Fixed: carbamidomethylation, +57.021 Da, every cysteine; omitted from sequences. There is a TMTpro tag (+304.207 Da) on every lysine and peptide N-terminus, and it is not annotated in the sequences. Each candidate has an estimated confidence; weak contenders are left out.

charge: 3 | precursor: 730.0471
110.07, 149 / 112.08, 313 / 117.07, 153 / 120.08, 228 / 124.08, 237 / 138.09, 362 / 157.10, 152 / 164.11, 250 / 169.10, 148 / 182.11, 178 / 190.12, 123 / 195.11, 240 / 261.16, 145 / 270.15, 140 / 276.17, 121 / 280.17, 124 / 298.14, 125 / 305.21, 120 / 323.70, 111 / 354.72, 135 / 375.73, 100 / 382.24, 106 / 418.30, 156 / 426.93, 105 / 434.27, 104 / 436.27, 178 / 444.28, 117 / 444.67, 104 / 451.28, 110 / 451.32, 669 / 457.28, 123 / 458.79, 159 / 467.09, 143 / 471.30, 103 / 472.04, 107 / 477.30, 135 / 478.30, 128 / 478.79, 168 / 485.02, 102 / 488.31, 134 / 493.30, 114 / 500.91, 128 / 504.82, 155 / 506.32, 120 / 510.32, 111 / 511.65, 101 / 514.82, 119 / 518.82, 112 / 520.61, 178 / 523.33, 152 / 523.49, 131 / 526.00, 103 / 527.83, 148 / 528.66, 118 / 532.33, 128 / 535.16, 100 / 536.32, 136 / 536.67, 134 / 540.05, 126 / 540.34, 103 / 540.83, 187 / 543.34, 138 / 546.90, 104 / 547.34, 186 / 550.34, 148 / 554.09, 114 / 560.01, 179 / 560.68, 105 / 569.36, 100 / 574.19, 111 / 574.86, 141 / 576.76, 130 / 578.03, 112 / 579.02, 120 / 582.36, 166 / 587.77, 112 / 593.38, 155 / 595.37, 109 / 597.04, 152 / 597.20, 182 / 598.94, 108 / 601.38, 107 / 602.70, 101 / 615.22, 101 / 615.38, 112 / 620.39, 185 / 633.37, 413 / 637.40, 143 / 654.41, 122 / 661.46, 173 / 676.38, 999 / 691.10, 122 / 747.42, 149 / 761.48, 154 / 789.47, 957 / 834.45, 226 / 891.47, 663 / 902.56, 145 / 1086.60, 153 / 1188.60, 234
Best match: LEELIDS(+79.97)LGSNPFLTR (99%)
Mods: phosphorylation on S7 | Calculated monoisotopic mass: 2187.1149 Da | Bond coverage: 11 of 15 | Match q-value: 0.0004 | Species: Homo sapiens | Neutral mass: 2187.119 Da
Annotated peaks: 676.38 = b(3), 789.47 = b(4), 891.47 = y(8), 633.37 = y(5), 1188.60 = y(11)-H3PO4, 120.08 = imm(F), 834.45 = y(7), 547.34 = b(2), 418.30 = b(1), 761.48 = a(4), 1086.60 = b(7)-H3PO4, 747.42 = y(6), 902.56 = b(5), 536.32 = y(4), 276.17 = y(2), 305.21 = cleaved tag

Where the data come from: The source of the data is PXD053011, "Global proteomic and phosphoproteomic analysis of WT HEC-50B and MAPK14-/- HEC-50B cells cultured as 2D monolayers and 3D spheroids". Sample: Homo sapiens. The sample: strain: HEC-50B; material: cells; time: 12 days culture; extract: phosphopeptides (Fe-NTA enrichment); mixed conditions: wild type and MAPK14 knockout, 2D monolayer and 3D spheroid; fraction: 2. Digestion enzyme: trypsin. Fragmentation by HCD; spectra measured on Orbitrap Exploris 480.